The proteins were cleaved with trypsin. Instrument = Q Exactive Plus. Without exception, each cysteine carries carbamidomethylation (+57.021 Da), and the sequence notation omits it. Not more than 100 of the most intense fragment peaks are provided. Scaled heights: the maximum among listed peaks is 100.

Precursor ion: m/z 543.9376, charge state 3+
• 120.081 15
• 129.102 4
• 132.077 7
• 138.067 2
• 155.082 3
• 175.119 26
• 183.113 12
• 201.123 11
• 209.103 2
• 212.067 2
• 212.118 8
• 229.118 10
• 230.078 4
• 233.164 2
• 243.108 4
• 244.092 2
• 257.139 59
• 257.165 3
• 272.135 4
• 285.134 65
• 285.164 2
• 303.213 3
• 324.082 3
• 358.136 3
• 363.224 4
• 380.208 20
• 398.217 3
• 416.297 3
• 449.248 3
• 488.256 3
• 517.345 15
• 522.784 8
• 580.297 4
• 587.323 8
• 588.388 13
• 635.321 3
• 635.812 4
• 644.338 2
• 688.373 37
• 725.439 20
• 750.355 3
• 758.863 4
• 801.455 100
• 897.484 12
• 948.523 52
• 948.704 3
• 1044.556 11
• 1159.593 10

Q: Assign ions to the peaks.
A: y1 +R = 175.12, y2 +K = 303.21, y3 +L = 416.30, y4 +T = 517.35, y5 +A = 588.39, y6 +H = 725.44, y6 2+ = 363.22, y8 +GD = 897.48, y8 2+ = 449.25, y9 +F = 1044.56, y9 2+ = 522.78, y10 +D = 1159.59, y10 2+ = 580.30, y13 2+ +DNQ = 758.86, b2 +LD = 229.12, y11-H2O 2+ = 635.32, y11-NH3 2+ = 635.81, y13-NH3 2+ = 750.36, a2 = 201.12, DNQ internal = 358.14, imm(F) = 120.08

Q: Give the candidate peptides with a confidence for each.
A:
1. LDNQDFGDHATLKR 99%

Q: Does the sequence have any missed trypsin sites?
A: 1 missed: after K13.